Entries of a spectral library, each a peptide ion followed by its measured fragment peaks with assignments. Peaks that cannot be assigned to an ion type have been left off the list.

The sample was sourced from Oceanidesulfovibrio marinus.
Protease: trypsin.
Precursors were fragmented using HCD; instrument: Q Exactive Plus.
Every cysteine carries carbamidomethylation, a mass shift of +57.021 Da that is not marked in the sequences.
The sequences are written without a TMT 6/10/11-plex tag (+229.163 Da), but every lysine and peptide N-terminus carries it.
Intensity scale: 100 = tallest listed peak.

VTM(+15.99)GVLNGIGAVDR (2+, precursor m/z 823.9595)
175.119 = 15 (y1)
230.170 = 9 (intact tag)
273.119 = 1 (y2-NH3)
301.243 = 6 (a1)
329.238 = 10 (b1)
402.291 = 1 (a2)
430.286 = 3 (b2)
517.274 = 1 (y5)
669.415 = 1 (b5-CH4SO)
687.377 = 1 (y7)
733.412 = 1 (b5)
791.960 = 100 (precursor-CH4SO 2+)
801.422 = 1 (y8)
814.951 = 2 (precursor-H2O 2+)
815.448 = 3 (precursor-NH3 2+)
914.507 = 2 (y9)
1070.596 = 2 (y11)
1153.629 = 1 (y12-CH4SO)
1254.680 = 4 (y13-CH4SO)
1318.677 = 1 (y13)
1408.795 = 2 (b13-CH4SO)
1472.800 = 1 (b13)
P(correct): 99%